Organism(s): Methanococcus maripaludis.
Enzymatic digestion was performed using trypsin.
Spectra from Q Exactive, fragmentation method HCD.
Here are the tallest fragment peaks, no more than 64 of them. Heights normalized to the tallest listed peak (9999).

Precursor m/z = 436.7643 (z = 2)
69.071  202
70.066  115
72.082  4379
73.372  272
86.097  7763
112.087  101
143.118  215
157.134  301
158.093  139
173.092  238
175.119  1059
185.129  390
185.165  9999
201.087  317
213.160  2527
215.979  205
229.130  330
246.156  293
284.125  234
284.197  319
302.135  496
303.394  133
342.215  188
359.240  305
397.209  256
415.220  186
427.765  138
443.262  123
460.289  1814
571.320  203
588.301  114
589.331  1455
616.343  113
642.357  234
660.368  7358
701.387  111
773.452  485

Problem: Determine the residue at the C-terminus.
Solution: R = arginine.

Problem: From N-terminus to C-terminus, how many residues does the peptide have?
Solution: A total of 8 residues.

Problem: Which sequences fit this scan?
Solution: VIAETIAR
Posterior probability: 0.99

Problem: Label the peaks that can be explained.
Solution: 185.165 [a2]; 86.097 [imm L/I]; 660.368 [y6]; 72.082 [imm V]; 213.160 [b2]; 460.289 [y4]; 589.331 [y5]; 175.119 [y1]; 302.135 [internal-AET]; 773.452 [y7]; 185.129 [internal-IA]; 229.130 [y2-NH3]; 284.197 [b3]; 201.087 [internal-AE]; 359.240 [y3]; 157.134 [internal-IA-CO]; 246.156 [y2]; 173.092 [internal-AE-CO]; 284.125 [internal-AET-H2O]; 642.357 [y6-H2O]; 571.320 [y5-H2O]; 342.215 [y3-NH3]; 415.220 [internal-IAET]; 158.093 [y1-NH3]; 443.262 [y4-NH3]; 112.087 [imm R-NH3]

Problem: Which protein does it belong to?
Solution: Transcription termination factor FttA (fttA, Q6LZD5), residues 399 to 406.

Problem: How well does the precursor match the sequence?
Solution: By calculation the m/z is 436.7636, which means an error of +1.5 ppm.

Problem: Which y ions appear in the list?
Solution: y1, y2, y3, y4, y5, y6 and y7.

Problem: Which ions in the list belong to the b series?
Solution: b2 and b3.